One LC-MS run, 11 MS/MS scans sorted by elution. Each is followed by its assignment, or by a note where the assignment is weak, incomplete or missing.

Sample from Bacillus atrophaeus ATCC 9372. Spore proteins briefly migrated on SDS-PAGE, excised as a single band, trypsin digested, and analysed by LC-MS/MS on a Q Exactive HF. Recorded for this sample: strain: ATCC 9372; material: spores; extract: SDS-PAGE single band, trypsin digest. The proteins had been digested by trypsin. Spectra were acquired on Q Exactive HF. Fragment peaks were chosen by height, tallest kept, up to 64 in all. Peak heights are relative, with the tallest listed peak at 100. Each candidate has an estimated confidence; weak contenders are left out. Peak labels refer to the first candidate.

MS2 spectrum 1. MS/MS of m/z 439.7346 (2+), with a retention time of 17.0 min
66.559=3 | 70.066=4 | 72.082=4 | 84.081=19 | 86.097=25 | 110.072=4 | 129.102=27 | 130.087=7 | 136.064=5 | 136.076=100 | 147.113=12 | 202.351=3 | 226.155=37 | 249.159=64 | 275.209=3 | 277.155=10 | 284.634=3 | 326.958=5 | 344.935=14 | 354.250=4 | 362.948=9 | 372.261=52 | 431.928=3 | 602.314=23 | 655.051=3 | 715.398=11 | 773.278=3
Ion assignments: 147.113 (y1), 275.209 (y2), 372.261 (y3), 602.314 (y5), 715.398 (y6), 277.155 (b2), 129.102 (y1-H2O), 130.087 (y1-NH3), 354.250 (y3-H2O), 249.159 (a2), 226.155 (internal-PK), 70.066 (immonium P), 84.081 (immonium K-NH3), 86.097 (immonium L/I), 136.076 (immonium Y)
Top hit: YLDDPKK (0.99)
Explained intensity: 87% | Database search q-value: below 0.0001 | Observed mass: 877.455 Da

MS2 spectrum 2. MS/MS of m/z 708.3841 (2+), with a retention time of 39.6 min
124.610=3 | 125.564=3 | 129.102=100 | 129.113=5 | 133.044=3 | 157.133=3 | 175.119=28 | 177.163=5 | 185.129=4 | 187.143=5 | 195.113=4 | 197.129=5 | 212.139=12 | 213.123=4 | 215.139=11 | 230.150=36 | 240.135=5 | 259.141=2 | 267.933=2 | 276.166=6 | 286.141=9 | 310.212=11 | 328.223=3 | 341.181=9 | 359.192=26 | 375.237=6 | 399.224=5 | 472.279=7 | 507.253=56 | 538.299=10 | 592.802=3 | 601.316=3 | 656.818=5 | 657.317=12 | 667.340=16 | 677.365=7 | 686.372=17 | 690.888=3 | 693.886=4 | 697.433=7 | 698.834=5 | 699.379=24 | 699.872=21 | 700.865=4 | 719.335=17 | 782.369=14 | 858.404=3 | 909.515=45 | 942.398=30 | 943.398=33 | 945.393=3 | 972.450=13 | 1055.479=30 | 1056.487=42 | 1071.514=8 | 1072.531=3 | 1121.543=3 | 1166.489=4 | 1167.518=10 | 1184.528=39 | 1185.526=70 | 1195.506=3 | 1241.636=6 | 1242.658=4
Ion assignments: 175.119 (y1), 276.166 (y2), 507.253 (y5), 719.335 (y7), 601.316 (y11^2), 215.139 (b2), 328.223 (b3), 697.433 (b6), 909.515 (b8), 1241.636 (b12), 259.141 (y2-NH3), 858.404 (y8-NH3), 972.450 (y9-NH3), 1071.514 (y10-NH3), 592.802 (y11-NH3^2), 197.129 (b2-H2O), 310.212 (b3-H2O), 187.143 (a2), 699.379 (precursor-H2O^2), 699.872 (precursor-NH3^2), 129.113 (immonium R)
Top hit: ITLVNRPDSSGTR (0.99)
Explained intensity: 31% | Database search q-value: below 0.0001 | Observed mass: 1414.754 Da
Probable co-eluting peptide: TKELC[Carbamidomethyl]DEYVTR (2+), giving 230.150 (b2), 359.192 (b3), 375.237 (y3), 472.279 (b4), 538.299 (y4), 667.340 (y5), 782.369 (y6), 942.398 (y7), 1055.479 (y8), 1184.528 (y9)

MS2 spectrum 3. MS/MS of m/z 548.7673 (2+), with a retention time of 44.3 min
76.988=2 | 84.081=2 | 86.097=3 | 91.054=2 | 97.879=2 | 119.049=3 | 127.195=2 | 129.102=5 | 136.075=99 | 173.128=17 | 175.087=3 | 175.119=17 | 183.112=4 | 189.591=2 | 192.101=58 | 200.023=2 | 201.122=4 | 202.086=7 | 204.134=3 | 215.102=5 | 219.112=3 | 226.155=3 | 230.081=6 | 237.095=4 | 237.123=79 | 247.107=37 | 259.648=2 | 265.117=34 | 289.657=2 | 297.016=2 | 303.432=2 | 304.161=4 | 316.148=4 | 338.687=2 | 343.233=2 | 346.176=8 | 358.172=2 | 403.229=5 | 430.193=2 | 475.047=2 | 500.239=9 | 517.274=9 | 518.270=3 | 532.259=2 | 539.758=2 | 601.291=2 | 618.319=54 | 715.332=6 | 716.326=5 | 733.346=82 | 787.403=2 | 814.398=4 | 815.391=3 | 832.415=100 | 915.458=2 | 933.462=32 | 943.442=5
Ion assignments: 175.119 (y1), 304.161 (y2), 403.229 (y3), 517.274 (y4), 618.319 (y5), 733.346 (y6), 832.415 (y7), 933.462 (y8), 265.117 (b2), 601.291 (y5-NH3), 715.332 (y6-H2O), 716.326 (y6-NH3), 358.172 (y6-H2O^2), 814.398 (y7-H2O), 815.391 (y7-NH3), 915.458 (y8-H2O), 247.107 (b2-H2O), 346.176 (b3-H2O), 237.123 (a2), 539.758 (precursor-H2O^2), 173.128 (internal-TV-CO), 183.112 (internal-TV-H2O), 201.122 (internal-TV), 215.102 (internal-VD), 316.148 (internal-TVD), 430.193 (internal-VDTN), 136.075 (immonium Y)
Top hit: YTVDTNVER (0.99)
Explained intensity: 81% | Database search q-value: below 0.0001 | Observed mass: 1095.520 Da

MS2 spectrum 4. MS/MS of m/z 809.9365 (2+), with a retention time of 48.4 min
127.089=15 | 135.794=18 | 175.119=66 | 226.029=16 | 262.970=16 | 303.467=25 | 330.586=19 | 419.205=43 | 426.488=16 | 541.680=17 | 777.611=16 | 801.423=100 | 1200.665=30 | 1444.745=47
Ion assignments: 175.119 (y1), 1200.665 (y11), 419.205 (b3), 1444.745 (b13), 801.423 (precursor-NH3^2)
Top hit: RFDVIANQVGKTDR (0.60)
Observed mass: 1617.858 Da

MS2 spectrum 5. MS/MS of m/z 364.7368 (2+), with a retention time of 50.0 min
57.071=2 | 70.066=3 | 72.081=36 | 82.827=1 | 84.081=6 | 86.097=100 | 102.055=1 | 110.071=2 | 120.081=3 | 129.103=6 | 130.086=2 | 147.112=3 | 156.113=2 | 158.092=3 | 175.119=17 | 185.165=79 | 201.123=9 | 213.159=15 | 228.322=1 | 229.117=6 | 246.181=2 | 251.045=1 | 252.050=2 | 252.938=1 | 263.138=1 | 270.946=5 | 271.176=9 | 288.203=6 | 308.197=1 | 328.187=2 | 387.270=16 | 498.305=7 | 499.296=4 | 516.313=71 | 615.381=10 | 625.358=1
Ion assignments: 147.112 (y1), 246.181 (y2), 516.313 (y6), 213.159 (b2), 129.103 (y1-H2O), 130.086 (y1-NH3), 499.296 (y6-NH3), 185.165 (a2), 72.081 (immonium V), 84.081 (immonium K-NH3), 86.097 (immonium L/I)
Top hit: VLGGGVVK (0.90)
Explained intensity: 74% | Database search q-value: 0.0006 | Observed mass: 727.459 Da

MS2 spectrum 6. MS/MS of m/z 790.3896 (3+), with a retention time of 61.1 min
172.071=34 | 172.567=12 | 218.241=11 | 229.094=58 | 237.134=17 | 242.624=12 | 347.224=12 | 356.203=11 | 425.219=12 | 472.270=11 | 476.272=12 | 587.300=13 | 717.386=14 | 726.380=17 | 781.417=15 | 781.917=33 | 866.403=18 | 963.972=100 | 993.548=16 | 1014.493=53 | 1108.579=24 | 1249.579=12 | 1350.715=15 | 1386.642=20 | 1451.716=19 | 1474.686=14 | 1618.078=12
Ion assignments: 1249.579 (y11), 1386.642 (y12), 963.972 (y18^2), 1014.493 (y19^2), 172.071 (b2), 229.094 (b3), 425.219 (b5-H2O)
Top hit: NGGITPVASVSHGMSDEEKNAIR (0.90)
Explained intensity: 49% | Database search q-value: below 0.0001 | Observed mass: 2368.147 Da

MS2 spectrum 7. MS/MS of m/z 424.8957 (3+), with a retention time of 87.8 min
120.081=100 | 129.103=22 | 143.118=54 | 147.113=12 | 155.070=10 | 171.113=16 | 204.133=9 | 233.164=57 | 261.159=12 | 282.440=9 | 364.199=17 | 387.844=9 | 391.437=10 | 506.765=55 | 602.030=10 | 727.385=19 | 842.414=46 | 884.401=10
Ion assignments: 147.113 (y1), 204.133 (y2), 727.385 (y6), 364.199 (y6^2), 842.414 (y7), 506.765 (y9^2), 261.159 (b2), 129.103 (y1-H2O), 233.164 (a2), 143.118 (internal-IG-CO), 171.113 (internal-IG), 120.081 (immonium F)
Top hit: FIGIDFRGYGK (0.99)
Explained intensity: 88% | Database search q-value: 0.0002 | Observed mass: 1271.665 Da

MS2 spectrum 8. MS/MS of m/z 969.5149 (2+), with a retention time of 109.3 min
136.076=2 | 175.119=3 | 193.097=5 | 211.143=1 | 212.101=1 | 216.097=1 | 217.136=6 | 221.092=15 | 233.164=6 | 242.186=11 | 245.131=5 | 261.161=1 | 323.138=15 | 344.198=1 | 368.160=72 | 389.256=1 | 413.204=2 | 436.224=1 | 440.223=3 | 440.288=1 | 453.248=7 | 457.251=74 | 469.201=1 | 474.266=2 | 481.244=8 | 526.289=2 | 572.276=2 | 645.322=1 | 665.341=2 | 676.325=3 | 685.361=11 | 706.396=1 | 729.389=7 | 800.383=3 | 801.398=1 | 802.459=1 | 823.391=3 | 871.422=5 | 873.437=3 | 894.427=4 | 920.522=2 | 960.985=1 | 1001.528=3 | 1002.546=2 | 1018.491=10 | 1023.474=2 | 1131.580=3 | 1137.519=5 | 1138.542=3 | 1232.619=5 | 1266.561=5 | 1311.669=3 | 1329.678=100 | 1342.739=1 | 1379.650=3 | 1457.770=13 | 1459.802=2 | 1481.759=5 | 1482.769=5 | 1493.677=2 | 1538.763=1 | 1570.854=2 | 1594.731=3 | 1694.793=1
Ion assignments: 175.119 (y1), 457.251 (y4), 572.276 (y5), 685.361 (y6), 800.383 (y7), 871.422 (y8), 1018.491 (y9), 1131.580 (y10), 1232.619 (y11), 1329.678 (y12), 665.341 (y12^2), 1457.770 (y13), 729.389 (y13^2), 1570.854 (y14), 221.092 (b2), 368.160 (b3), 481.244 (b4), 706.396 (b6), 920.522 (b8), 1481.759 (b13), 440.223 (y4-NH3), 1311.669 (y12-H2O), 873.437 (b16-H2O^2), 193.097 (a2), 453.248 (a4), 960.985 (precursor-NH3^2), 212.101 (internal-PN), 233.164 (internal-FI-CO), 242.186 (internal-IK), 261.161 (internal-FI), 389.256 (internal-FIK), 440.288 (internal-IKPT), 645.322 (internal-PTIFAD), 136.076 (immonium Y), 1482.769 (b13+i)
Top hit: GYFIKPTIFADLDPNAR (0.90)
Explained intensity: 83% | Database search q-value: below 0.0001 | Observed mass: 1937.015 Da

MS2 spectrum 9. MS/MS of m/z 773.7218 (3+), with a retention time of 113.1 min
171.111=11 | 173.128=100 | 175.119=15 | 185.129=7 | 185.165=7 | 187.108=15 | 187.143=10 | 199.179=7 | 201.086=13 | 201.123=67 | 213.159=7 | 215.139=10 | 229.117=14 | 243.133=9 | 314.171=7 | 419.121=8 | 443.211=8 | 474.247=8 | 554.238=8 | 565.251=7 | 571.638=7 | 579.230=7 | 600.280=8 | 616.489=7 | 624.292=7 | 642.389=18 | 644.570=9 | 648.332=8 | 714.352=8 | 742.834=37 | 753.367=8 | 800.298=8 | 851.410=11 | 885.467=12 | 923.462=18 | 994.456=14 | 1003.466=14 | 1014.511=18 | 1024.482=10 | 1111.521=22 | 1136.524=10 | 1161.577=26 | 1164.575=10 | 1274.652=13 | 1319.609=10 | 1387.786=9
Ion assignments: 642.389 (y5), 885.467 (y7), 1014.511 (y8), 1161.577 (y9), 1274.652 (y10), 923.462 (y15^2), 1003.466 (y16^2), 201.123 (b2), 474.247 (b4), 994.456 (y16-H2O^2), 173.128 (a2), 201.086 (internal-EA), 215.139 (internal-EL-CO), 243.133 (internal-EL), 419.121 (internal-C[Carbamidomethyl]EE), 443.211 (internal-EAEL)
Top hit: SLLC[Carbamidomethyl]EEAELLFENEPELRK (0.90)
Explained intensity: 53% | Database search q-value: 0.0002 | Observed mass: 2318.144 Da

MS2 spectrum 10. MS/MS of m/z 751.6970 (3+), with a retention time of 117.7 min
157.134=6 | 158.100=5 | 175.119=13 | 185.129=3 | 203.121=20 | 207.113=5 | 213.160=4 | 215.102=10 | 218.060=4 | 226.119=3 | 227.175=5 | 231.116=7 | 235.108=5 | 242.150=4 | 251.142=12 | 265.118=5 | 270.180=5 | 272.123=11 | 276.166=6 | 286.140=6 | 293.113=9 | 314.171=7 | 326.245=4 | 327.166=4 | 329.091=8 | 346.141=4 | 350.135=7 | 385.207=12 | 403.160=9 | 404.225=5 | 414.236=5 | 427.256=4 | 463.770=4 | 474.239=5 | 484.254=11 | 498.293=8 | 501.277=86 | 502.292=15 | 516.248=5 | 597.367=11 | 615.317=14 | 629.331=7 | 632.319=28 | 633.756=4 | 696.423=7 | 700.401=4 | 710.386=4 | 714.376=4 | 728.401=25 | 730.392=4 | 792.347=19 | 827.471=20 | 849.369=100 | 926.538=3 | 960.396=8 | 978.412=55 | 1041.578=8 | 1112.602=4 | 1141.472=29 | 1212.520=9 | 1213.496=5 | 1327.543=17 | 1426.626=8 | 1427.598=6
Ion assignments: 175.119 (y1), 276.166 (y2), 404.225 (y3), 501.277 (y4), 251.142 (y4^2), 632.319 (y5), 792.347 (y6), 849.369 (y7), 978.412 (y8), 1141.472 (y9), 1212.520 (y10), 1327.543 (y11), 231.116 (b2), 346.141 (b3), 403.160 (b4), 615.317 (b6), 728.401 (b7), 827.471 (b8), 926.538 (b9), 1112.602 (b11), 484.254 (y4-NH3), 960.396 (y8-H2O), 710.386 (b7-H2O), 203.121 (a2), 700.401 (a7), 207.113 (internal-AY-CO), 213.160 (internal-VL), 215.102 (internal-VD), 218.060 (internal-GC[Carbamidomethyl]), 226.119 (internal-PQ), 227.175 (internal-LL), 235.108 (internal-AY), 265.118 (internal-YE-CO), 270.180 (internal-GVL), 272.123 (internal-VDG), 286.140 (internal-VDA), 293.113 (internal-YE), 314.171 (internal-VVD), 326.245 (internal-VLL), 327.166 (internal-PQT), 350.135 (internal-DAY), 385.207 (internal-DGVL), 427.256 (internal-LVVD)
Top hit: MVDGVLLVVDAYEGC[Carbamidomethyl]MPQTR (0.98)
Explained intensity: 83% | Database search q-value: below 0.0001 | Observed mass: 2252.069 Da

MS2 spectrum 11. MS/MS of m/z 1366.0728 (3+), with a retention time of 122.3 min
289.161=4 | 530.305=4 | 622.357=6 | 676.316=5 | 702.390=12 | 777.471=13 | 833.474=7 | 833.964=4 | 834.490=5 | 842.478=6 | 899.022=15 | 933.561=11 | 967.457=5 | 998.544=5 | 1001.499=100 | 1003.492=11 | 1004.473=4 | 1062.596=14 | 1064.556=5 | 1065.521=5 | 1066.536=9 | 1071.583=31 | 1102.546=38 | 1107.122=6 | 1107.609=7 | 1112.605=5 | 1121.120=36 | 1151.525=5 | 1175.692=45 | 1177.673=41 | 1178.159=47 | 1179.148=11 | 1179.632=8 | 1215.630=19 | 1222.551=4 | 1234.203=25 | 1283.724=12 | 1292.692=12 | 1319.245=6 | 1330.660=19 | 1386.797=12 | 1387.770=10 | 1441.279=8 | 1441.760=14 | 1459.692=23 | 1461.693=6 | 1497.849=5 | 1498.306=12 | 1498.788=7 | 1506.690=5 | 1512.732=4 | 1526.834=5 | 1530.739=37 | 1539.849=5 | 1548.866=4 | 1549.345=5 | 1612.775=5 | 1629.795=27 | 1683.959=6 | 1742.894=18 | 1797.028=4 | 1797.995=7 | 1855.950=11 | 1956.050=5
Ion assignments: 289.161 (y2), 530.305 (y4), 702.390 (y6), 1001.499 (y9), 1102.546 (y10), 1215.630 (y11), 1330.660 (y12), 1459.692 (y13), 1530.739 (y14), 1629.795 (y15), 1742.894 (y16), 1855.950 (y17), 777.471 (b7), 834.490 (b8), 933.561 (b9), 1062.596 (b10), 1175.692 (b11), 1386.797 (b13), 1683.959 (b16), 842.478 (b16^2), 1797.028 (b17), 899.022 (b17^2), 1071.583 (b20^2), 1121.120 (b21^2), 1177.673 (b22^2), 1234.203 (b23^2), 1283.724 (b24^2), 1319.245 (b25^2), 1441.279 (b27^2), 1497.849 (b28^2), 1512.732 (y14-H2O), 1612.775 (y15-NH3), 833.474 (b16-H2O^2), 833.964 (b16-NH3^2), 998.544 (b19-NH3^2), 1112.605 (b21-NH3^2), 1539.849 (b29-NH3^2), 622.357 (internal-PNPSLI)
Top hit: RVTGHLLGVEIPNPSLISEEVIIVAEDLTPSDTAQLNR (0.99)
Explained intensity: 74% | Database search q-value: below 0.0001 | Observed mass: 4095.197 Da